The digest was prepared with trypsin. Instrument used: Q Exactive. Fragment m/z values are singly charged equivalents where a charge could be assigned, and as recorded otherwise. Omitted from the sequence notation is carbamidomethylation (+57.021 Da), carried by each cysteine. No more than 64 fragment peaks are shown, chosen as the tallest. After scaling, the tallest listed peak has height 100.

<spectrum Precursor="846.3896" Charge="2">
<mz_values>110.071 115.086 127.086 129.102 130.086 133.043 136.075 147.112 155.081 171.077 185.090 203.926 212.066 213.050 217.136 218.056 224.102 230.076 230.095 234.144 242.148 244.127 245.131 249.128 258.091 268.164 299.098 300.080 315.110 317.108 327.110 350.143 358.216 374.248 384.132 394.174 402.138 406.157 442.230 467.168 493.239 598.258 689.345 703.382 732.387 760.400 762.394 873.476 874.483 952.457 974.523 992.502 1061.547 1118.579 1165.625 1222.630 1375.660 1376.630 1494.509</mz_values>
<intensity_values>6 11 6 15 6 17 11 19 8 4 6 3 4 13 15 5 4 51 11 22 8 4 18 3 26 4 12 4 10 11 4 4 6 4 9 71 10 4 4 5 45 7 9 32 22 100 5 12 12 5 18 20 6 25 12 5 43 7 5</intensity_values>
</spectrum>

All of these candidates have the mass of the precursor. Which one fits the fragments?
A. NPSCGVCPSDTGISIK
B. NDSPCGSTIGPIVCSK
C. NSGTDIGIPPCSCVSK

Option B, NDSPCGSTIGPIVCSK. Count the b and y ions that match: 1 for A, 13 for B and 4 for C.

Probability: 0.99
Peaks accounted for: y1 +K at 147.11, y2 +S at 234.14, y3 +C at 394.17, y4 +V at 493.24, y6 +PI at 703.38, y7 +G at 760.40, y8 +I at 873.48, y9 +T at 974.52, y10 +S at 1061.55, y11 +G at 1118.58, y13 +PC at 1375.66, b2 +ND at 230.08, b3 +S at 317.11, y1-H2O at 129.10, y1-NH3 at 130.09, b2-H2O at 212.07, b2-NH3 at 213.05, b3-H2O at 299.10, b3-NH3 at 300.08, int GP-CO at 127.09, int GP at 155.08, int SP at 185.09, int CG at 218.06, int PC-CO at 230.10, int PC at 258.09, int IGP at 268.16, int PCG at 315.11, immonium C(cam) at 133.04, y8 iso1 at 874.48